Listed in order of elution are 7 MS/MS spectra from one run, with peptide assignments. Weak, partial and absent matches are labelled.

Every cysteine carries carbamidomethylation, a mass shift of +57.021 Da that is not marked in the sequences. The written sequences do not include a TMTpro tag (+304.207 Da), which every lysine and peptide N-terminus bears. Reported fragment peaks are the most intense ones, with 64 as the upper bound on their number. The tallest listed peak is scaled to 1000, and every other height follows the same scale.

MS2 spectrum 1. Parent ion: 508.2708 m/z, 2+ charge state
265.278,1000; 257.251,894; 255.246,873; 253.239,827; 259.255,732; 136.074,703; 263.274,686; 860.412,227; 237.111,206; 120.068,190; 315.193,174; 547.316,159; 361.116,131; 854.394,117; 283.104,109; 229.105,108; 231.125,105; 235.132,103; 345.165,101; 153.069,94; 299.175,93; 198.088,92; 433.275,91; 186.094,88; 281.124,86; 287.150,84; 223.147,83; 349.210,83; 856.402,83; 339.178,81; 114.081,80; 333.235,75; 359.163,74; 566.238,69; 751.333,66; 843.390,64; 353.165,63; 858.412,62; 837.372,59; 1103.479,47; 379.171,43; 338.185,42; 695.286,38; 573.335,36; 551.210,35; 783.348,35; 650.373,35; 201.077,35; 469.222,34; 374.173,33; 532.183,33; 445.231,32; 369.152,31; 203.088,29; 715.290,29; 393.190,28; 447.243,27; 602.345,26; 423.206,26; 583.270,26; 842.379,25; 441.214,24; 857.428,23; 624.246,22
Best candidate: no reliable match

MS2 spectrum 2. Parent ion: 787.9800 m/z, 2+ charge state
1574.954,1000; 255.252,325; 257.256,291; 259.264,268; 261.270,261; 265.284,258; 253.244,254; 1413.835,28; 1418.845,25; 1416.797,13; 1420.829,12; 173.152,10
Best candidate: no peptide assigned

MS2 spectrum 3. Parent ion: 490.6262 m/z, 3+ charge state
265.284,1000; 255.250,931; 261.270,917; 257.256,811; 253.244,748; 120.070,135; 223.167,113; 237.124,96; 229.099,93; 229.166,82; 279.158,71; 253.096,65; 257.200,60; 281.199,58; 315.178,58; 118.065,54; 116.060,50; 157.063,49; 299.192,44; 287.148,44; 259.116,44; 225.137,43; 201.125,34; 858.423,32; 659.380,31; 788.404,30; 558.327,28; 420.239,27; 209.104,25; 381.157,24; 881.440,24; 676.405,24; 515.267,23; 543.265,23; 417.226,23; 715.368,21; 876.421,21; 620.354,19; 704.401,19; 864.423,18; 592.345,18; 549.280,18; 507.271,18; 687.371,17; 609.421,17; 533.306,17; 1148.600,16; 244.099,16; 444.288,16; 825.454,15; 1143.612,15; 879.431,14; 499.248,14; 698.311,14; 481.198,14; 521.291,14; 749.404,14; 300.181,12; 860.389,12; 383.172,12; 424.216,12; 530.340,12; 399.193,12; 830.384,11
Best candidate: no confident match

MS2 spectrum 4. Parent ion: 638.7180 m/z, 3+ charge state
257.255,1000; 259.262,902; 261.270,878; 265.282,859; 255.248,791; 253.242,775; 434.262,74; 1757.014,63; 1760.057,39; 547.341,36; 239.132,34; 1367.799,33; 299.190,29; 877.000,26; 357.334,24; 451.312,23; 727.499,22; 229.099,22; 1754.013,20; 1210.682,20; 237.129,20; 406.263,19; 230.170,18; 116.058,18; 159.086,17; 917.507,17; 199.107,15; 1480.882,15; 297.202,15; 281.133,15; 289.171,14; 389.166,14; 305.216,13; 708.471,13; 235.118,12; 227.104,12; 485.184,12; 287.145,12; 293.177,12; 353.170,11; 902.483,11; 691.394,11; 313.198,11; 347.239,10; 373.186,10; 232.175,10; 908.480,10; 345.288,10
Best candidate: ELPEEEKK
Confidence in the match: 0.50
Peak annotations: {"305.216": "cleaved tag", "406.263": "a1", "434.262": "b1", "451.312": "y1", "547.341": "b2", "902.483": "b5", "1367.799": "y6", "1480.882": "y7"}

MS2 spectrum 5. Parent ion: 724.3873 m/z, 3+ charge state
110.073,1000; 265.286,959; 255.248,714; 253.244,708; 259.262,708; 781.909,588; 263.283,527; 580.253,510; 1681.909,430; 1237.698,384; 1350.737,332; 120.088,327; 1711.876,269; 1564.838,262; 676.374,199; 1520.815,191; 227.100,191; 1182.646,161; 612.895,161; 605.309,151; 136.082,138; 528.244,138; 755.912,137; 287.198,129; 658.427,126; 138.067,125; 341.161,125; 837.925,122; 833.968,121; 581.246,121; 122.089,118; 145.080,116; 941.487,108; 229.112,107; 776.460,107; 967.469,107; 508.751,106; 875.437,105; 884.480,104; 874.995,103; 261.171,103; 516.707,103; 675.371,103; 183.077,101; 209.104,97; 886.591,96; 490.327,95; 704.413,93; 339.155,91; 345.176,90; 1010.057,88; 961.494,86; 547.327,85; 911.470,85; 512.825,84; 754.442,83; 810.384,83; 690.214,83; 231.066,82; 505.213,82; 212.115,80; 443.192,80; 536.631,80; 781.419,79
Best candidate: unassigned

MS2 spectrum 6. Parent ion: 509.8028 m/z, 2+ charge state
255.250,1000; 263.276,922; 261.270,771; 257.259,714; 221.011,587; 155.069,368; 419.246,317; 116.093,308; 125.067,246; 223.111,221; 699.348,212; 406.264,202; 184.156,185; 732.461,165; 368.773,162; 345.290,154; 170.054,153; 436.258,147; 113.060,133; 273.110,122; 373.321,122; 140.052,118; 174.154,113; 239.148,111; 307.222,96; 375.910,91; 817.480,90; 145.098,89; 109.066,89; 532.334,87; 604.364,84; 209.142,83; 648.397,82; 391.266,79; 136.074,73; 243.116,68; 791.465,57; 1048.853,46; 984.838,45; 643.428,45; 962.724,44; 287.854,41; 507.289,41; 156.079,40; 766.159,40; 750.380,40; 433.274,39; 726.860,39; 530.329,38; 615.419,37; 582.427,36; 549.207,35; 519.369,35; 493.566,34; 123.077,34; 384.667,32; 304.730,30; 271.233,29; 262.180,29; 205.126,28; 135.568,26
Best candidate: no peptide assigned

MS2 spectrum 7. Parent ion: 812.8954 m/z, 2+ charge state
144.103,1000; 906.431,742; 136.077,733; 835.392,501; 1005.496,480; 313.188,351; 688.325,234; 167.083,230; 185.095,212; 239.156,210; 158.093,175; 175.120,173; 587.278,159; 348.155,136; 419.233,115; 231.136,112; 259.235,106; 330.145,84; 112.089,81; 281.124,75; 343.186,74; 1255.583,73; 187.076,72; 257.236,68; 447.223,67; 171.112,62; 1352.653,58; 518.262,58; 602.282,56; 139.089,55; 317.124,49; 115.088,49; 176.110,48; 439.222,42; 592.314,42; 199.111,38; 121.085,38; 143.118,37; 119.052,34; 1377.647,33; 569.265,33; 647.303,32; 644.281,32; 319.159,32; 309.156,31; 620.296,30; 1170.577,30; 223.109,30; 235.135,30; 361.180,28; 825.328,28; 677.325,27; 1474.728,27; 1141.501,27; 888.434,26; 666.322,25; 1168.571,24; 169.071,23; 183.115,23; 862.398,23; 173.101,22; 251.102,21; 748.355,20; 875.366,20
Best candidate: no confident match

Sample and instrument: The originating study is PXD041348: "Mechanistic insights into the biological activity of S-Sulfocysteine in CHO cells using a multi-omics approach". Sample: Cricetulus griseus. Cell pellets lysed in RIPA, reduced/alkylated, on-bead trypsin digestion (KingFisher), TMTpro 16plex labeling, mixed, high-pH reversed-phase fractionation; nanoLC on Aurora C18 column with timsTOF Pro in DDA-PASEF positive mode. The sample: run type: fraction series; strain: CHO-K1 GS; material: cells; extract: tryptic peptides, high pH reversed-phase fraction; fraction: fraction 2. For digestion, trypsin was used. For these measurements the instrument was timsTOF Pro.